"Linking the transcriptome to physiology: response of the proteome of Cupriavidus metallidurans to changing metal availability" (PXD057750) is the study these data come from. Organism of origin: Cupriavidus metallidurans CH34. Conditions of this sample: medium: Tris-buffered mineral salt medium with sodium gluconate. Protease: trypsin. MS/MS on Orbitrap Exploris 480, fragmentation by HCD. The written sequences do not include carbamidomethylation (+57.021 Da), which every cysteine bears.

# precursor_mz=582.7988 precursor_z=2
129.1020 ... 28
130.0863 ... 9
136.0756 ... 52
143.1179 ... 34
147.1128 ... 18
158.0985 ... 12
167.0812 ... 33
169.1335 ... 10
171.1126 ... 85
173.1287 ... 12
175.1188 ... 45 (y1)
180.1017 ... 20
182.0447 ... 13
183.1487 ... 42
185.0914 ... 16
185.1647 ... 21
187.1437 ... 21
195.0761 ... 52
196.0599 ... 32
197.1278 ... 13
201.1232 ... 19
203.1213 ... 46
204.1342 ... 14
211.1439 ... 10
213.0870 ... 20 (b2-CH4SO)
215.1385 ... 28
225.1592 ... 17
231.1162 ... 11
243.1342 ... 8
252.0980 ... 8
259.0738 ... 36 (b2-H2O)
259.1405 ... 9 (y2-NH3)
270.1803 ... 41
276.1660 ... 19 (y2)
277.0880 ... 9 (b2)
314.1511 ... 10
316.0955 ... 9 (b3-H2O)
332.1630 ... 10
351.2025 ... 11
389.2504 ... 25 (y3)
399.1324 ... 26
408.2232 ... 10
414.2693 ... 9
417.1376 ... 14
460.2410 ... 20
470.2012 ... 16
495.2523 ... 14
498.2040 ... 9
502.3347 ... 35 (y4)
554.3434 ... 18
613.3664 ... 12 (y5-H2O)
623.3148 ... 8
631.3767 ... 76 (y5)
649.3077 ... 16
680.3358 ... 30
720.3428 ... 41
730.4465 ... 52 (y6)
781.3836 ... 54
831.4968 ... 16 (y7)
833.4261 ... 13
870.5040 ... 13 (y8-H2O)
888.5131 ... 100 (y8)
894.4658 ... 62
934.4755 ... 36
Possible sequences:
#1 EM[Oxidation]GTVELLTR (prob. 0.90)
Modifications: oxidation on M2 | Elemental formula: C48H85N13O18S | Monoisotopic mass: 1163.5856 Da | Precursor mass error: -2.2 ppm | Intensity explained: 29% | Bond coverage: 8 of 9 | Precursor neutral mass: 1163.583 Da | Order not fixed by the main ion series: E1-M2
Likely interfering peptide: VAVITGGASGFGK (2+), giving 147.1128: y1, 171.1126: b2, 204.1342: y2, 270.1803: b3, 351.2025: y3, 408.2232: y4, 495.2523: y5, 623.3148: y7, 680.3358: y8, 781.3836: y9, 894.4658: y10